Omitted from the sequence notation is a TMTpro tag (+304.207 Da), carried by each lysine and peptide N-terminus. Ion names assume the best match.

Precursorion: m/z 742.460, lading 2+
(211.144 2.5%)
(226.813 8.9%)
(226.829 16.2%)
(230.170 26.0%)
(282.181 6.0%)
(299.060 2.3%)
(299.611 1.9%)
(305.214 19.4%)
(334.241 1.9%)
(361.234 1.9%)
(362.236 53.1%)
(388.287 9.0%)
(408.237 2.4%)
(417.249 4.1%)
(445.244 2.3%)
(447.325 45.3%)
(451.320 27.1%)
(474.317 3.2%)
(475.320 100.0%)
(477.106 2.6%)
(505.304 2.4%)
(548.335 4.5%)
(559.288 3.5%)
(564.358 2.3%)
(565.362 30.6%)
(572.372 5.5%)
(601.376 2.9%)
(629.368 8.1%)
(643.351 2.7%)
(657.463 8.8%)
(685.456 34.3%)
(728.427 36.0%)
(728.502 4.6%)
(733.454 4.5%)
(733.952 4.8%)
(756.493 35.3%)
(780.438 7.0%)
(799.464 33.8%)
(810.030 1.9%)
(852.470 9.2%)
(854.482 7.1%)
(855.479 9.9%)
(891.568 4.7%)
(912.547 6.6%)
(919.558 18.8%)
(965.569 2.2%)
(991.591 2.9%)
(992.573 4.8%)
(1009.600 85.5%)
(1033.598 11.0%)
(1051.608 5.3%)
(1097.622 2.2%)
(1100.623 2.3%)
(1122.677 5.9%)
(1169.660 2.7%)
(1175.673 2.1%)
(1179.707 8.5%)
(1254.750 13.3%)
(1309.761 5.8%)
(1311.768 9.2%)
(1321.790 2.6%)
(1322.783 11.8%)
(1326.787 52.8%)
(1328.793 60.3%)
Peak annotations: 451.320 y1, 565.362 y2, 728.427 y3, 799.464 y4, 912.547 y5, 1009.600 y6, 505.304 y6++, 1122.677 y7, 362.236 b1, 475.320 b2, 572.372 b3, 685.456 b4, 756.493 b5, 919.558 b6, 1033.598 b7, 548.335 y2-NH3, 992.573 y6-NH3, 334.241 a1, 447.325 a2, 657.463 a4, 728.502 a5, 891.568 a6, 733.454 precursor-H2O++, 733.952 precursor-NH3++, 211.144 LP internal, 282.181 PLA internal, 445.244 PLAY internal, 559.288 PLAYN internal, 305.214 tag ion
Sequence: GLPLAYNK (prob. 99%)
Modifications: only the fixed ones
Calculated monoisotopic mass: 1482.9055 Da
Bond coverage: 7 of 7
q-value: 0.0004

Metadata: Protein cleavage by trypsin. Mass spectrometer: Orbitrap Fusion Lumos.